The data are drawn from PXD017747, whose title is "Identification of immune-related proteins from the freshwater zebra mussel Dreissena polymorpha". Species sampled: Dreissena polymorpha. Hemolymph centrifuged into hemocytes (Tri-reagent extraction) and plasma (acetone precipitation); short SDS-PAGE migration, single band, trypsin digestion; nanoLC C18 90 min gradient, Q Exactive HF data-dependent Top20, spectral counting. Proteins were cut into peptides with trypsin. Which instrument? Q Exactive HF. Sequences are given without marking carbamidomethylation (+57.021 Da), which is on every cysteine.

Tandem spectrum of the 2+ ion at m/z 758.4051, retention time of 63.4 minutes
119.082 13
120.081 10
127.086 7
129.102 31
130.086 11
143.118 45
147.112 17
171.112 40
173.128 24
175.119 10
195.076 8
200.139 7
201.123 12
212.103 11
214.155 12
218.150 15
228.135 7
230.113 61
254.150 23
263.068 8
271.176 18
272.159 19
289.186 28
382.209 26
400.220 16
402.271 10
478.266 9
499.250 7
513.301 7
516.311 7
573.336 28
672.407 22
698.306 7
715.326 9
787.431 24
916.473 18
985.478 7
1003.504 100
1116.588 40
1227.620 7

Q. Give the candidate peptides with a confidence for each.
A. GLTQISEDVGNLAAK, 0.99

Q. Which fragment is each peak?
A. 129.102 y(1)-18, 130.086 y(1)-17, 143.118 a(2), 147.112 y(1), 171.112 b(2), 200.139 y(2)-18, 201.123 y(2)-17, 212.103 internal TQ-18, 218.150 y(2), 228.135 internal NL, 230.113 internal TQ, 254.150 b(3)-18, 271.176 y(3)-18, 272.159 b(3), 289.186 y(3), 382.209 b(4)-18, 400.220 b(4), 402.271 y(4), 513.301 b(5), 516.311 y(5), 573.336 y(6), 672.407 y(7), 787.431 y(8), 916.473 y(9), 1003.504 y(10), 1116.588 y(11), 1227.620 b(12)

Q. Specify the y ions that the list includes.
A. y1, y2, y3, y4, y5, y6, y7, y8, y9, y10 and y11.